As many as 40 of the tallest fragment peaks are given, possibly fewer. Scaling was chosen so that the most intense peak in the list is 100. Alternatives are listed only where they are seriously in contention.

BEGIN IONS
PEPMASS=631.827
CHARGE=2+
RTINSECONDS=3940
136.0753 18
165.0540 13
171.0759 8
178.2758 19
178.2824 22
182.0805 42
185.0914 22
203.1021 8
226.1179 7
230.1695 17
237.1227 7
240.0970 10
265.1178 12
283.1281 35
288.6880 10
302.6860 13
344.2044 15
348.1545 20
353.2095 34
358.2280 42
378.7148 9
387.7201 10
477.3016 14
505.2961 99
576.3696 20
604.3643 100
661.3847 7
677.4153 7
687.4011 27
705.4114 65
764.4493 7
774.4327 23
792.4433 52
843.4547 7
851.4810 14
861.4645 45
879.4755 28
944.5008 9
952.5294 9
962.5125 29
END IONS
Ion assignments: 182.0805 is y1 +Y; 283.1281 is y2 +T; 358.2280 is b1 +[TMT6plex]-Q; 505.2961 is b2 +F; 604.3643 is b3 +V; 705.4114 is b4 +T; 792.4433 is b5 +S; 879.4755 is b6 +S; 265.1178 is y2-H2O; 687.4011 is b4-H2O; 774.4327 is b5-H2O; 861.4645 is b6-H2O; 962.5125 is b7-H2O; 477.3016 is a2; 576.3696 is a3; 677.4153 is a4; 764.4493 is a5; 851.4810 is a6; 185.0914 is internal TT-H2O; 203.1021 is internal TT; 136.0753 is imm. Y; 230.1695 is tag ion
Putative peptide: [TMT6plex]-QFVTSSTTY
Posterior probability: 0.99
Elemental formula: C54[13C]4H88N11[15N]O19
Theoretical neutral mass: 1261.6393 Da
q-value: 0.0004

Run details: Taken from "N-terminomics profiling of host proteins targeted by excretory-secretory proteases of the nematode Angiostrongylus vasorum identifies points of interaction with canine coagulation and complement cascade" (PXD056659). Species listed for the study: Canis lupus familiaris and Angiostrongylus vasorum. Recorded for this sample: material: plasma (citrate); health: healthy; tmt channels: Angiostrongylus vasorum ESP-treated and PBS control, 5 dogs each; extract: post-polymer N-terminal peptides (TAILS). Protease for the digest: trypsin. Instrument used: Orbitrap Fusion Lumos. Fragmentation used: HCD.